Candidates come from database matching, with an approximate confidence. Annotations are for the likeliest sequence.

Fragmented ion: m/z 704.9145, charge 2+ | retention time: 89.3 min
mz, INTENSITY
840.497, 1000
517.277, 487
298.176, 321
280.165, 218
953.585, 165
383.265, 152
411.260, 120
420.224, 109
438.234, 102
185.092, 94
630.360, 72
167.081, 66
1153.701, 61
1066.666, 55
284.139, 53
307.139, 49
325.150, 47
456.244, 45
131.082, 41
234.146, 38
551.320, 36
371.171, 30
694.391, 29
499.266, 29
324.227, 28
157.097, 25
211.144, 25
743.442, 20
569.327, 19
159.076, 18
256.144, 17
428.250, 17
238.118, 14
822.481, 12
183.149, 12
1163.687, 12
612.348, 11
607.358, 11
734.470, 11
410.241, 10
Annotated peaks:
234.146 y2 +SK
420.224 y3 +W
517.277 y4 +P
630.360 y5 +L
743.442 y6 +L
840.497 y7 +P
953.585 y8 +I
1066.666 y9 +L
1153.701 y10 +S
159.076 b2 +SA
456.244 b5 +PSL
569.327 b6 +I
499.266 y4-18
612.348 y5-18
822.481 y7-18
238.118 b3-18
325.150 b4-18
438.234 b5-18
551.320 b6-18
131.082 a2
428.250 a5
157.097 internal PS-28
167.081 internal PS-18
183.149 internal IP-28
185.092 internal PS
211.144 internal IP
256.144 internal PW-28
280.165 internal PSL-18
284.139 internal PW
298.176 internal PSL
324.227 internal LIP
371.171 internal PWS
411.260 internal PSLI
607.358 internal PLLPW
694.391 internal PLLPWS
Best match: SAPSLIPLLPWSK
Certainty: 99%
Modifications: none
Chemical formula: C68H109N15O17
Calculated mass: 1407.8126 Da
Mass error: +1.3 ppm
Backbone bonds with an ion: 10 of 12
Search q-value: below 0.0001
Source protein: Dipeptidyl peptidase 3 (SMACR_04358, A0A8S9A2N1)
Position in protein: 412-424
Measured neutral mass: 1407.814 Da

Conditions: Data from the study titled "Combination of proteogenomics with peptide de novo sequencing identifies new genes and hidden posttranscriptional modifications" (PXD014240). Origin (species): Sordaria macrospora. Sample conditions: strain: R19027 (wild type); genotype: wild type; genome: PRJNA391581; material: mycelium; time: 7 days; medium: BMM liquid medium; method: trypsin digestion, pH 8. The protease used was trypsin.